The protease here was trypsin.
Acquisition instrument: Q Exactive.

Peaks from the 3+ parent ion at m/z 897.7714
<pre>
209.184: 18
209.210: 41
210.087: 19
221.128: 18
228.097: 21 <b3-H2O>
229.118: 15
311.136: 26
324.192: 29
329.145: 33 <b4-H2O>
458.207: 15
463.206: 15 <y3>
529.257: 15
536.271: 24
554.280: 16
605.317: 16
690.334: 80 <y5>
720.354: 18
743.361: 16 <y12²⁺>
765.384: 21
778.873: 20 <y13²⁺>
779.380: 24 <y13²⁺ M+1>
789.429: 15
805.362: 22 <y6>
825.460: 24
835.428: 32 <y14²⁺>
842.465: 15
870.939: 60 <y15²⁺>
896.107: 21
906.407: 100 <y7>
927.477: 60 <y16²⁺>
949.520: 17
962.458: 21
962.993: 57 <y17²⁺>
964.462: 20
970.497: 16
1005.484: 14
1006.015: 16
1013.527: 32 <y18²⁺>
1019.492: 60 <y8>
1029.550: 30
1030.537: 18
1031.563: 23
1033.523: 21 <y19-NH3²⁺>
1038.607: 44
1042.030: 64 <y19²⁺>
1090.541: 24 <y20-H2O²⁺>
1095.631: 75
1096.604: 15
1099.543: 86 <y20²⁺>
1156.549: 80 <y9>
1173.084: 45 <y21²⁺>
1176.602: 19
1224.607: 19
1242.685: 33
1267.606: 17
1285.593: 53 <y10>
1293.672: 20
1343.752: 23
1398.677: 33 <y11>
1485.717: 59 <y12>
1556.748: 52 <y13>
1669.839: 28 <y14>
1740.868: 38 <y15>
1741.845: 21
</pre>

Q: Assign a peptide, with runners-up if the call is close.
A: GTSTFDGTAIALASLEHITDNLQC(cam)R (0.99)

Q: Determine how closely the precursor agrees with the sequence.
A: Theory gives m/z 897.7729; the error is then -1.7 ppm.

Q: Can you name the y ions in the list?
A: y3, y5, y6, y7, y8, y9, y10, y11, y12, y13, y14, y15, y16, y17, y18, y19, y20 and y21.

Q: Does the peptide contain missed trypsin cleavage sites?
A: No missed cleavages.

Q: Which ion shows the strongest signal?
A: What appears at m/z 906.407 is y7, namely the last 7 residues (TDNLQCR), charge 1+.